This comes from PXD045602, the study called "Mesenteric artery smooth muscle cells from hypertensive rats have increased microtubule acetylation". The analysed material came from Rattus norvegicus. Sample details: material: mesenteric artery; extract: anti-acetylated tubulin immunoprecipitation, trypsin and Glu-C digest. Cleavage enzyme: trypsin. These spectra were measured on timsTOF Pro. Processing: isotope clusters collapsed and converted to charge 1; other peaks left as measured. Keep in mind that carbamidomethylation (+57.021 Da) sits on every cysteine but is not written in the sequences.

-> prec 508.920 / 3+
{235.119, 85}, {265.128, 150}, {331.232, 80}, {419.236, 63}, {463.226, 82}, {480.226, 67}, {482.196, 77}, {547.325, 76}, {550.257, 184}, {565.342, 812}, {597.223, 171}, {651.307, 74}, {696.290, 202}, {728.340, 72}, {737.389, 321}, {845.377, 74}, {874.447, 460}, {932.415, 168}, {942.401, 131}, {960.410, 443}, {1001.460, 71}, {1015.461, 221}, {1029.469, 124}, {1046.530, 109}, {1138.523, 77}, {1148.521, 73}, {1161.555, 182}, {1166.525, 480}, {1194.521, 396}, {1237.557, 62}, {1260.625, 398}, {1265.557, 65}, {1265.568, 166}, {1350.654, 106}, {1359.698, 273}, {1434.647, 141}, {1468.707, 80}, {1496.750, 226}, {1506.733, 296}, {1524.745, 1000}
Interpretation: [+27.9949]-HVVDATHGDPHALK
Estimated probability: 85%
Alternative assignments: other 15%
Chemical formula: C66H101N21O21
Calculated mass: 1523.7481 Da
Cleavages seen: 11 of 13
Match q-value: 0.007
Protein: Glutamyl endopeptidase (sspA, P0C1U8)
Taxon: Staphylococcus aureus
Precursor neutral mass: 1523.738 Da
Order not fixed by the main ion series: P10-H11, L13-K14
Peak identities: internal PH 235.119, b2 265.128, y3 331.232, internal PHAL 419.236, b5 550.257, y5 565.342, b6 651.307, y7 737.389, b8 845.377, y8 874.447, a9 932.415, b9-H2O 942.401, b9 960.410, y10 1046.530, y11 1161.555, a11 1166.525, b11 1194.521, a12 1237.557, y12 1260.625, b12 1265.568, y13 1359.698, prec 1524.745